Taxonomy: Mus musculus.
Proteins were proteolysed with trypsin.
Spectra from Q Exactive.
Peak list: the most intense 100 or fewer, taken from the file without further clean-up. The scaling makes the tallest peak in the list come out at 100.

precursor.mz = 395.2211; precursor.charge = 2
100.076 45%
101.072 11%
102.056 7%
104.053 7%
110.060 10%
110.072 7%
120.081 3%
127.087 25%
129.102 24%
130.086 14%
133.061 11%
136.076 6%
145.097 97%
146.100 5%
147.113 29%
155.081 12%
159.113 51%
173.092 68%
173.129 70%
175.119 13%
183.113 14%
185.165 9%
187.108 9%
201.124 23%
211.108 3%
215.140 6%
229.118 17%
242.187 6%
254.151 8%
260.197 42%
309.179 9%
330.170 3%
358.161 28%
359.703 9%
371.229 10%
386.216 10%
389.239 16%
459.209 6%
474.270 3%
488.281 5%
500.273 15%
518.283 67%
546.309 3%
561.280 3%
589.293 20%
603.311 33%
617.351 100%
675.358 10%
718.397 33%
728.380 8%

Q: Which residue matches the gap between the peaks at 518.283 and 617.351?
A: The step is 99.068; valine (V) has residue mass 99.068 and matches it.

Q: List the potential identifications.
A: ATVEELK (99%)

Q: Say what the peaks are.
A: 147.113 [y1 +K], 260.197 [y2 +L], 389.239 [y3 +E], 518.283 [y4 +E], 617.351 [y5 +V], 309.179 [y5^2+], 718.397 [y6 +T], 359.703 [y6^2+], 173.092 [b2 +AT], 129.102 [y1-18], 130.086 [y1-17], 242.187 [y2-18], 371.229 [y3-18], 500.273 [y4-18], 155.081 [b2-18], 254.151 [b3-18], 145.097 [a2], 386.216 [precursor-18^2+], 173.129 [int TV-28], 183.113 [int TV-18], 201.124 [int TV], 211.108 [int VE-18], 229.118 [int VE], 358.161 [int VEE], 459.209 [int TVEE], 102.056 [Imm-E], 146.100 [a2 iso1]

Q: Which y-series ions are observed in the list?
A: y1, y2, y3, y4, y5 and y6.

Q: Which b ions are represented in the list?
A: b2.